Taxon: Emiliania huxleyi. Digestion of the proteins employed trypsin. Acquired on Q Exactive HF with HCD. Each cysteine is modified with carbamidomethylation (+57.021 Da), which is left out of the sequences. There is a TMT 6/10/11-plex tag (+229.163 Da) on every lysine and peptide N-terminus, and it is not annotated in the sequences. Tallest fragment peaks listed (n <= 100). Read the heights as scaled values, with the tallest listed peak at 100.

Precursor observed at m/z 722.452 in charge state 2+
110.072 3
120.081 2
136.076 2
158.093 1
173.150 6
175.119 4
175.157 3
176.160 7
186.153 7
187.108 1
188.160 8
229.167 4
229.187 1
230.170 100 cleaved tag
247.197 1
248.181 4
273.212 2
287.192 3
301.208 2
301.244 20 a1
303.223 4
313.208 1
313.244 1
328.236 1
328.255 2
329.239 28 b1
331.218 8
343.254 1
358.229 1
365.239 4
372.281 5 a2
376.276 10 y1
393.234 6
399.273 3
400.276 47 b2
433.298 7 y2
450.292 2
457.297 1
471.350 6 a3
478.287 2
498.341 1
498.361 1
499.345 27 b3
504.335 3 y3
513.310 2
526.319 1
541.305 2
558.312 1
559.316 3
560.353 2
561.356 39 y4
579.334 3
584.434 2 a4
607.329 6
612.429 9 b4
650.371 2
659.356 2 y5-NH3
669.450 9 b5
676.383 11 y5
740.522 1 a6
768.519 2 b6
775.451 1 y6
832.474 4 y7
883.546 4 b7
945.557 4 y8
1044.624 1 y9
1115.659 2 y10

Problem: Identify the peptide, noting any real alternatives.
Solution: VAVIGVN(deam)GAGK
How sure: confident, 99%

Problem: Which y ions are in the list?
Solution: y1, y2, y3, y4, y5, y6, y7, y8, y9 and y10.

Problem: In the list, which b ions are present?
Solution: b1, b2, b3, b4, b5, b6 and b7.

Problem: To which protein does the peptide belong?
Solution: ABC transporter domain-containing protein (EMIHUDRAFT_437166, R1DEZ0), residues 674 to 684; it is shared, with other genes numbering 1.